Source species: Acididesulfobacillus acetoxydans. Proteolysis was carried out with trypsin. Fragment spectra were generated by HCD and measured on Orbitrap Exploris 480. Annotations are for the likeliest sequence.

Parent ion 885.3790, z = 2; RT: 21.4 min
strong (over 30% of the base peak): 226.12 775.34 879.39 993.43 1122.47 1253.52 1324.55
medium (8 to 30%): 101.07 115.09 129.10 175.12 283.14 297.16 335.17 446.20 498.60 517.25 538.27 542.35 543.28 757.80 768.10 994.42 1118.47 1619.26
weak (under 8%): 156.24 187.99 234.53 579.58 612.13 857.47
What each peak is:
y1 +R 175.12
y4 +YEA 538.27
y7 +PED 879.39
y8 +N 993.43
y9 +E 1122.47
y10 +M 1253.52
y11 +A 1324.55
y13^2 +PQ 775.34
b4 446.20
b5 +A 517.25
int(PQ) 226.12
int(GPQ) 283.14
int(PQA) 297.16
imm(Q) 101.07
Shortlist:
1. YGPQAMENPEDYEAR (99%)
Modified residues: none | Intensity explained: 76% | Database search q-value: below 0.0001 | Species: Acididesulfobacillus acetoxydans | Order taken from the database: Y1-G2, P3-Q4, P9-D11, Y12-A14